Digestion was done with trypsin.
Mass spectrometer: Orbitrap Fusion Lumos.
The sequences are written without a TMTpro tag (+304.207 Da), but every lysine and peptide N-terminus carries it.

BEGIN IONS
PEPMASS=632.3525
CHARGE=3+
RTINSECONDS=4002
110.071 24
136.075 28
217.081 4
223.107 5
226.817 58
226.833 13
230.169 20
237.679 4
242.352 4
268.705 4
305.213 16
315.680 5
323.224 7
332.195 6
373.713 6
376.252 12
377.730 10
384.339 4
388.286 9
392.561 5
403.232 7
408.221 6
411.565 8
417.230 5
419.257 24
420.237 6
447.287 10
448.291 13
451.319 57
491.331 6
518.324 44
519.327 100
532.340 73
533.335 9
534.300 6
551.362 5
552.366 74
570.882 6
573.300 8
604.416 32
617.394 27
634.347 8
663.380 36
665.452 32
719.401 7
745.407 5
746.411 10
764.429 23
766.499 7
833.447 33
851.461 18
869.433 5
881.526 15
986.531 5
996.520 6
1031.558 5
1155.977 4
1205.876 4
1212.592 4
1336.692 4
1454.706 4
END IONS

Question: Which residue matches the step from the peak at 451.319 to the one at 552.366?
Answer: The gap comes to 101.047. The residue that fits is threonine (T), residue mass 101.048.

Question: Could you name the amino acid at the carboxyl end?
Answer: That is lysine (K).

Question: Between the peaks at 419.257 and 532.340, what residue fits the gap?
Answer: A difference of 113.083 is observed; it matches leucine or isoleucine (L/I), residue mass 113.084.

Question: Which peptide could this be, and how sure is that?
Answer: NLMTSYDTLTK, 99%

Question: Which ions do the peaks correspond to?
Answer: 136.075: imm(Y); 217.081: internal DT; 305.213: cleaved tag; 419.257: b1; 451.319: y1; 532.340: b2; 552.366: y2; 663.380: b3; 665.452: y3; 746.411: b4-H2O; 764.429: b4; 766.499: y4; 833.447: b5-H2O; 851.461: b5; 881.526: y5; 996.520: b6-H2O; 1212.592: b8-H2O

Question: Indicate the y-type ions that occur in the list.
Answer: y1, y2, y3, y4 and y5.

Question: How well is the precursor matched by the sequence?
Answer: Referenced to the computed m/z of 632.3528, the error is -0.5 ppm.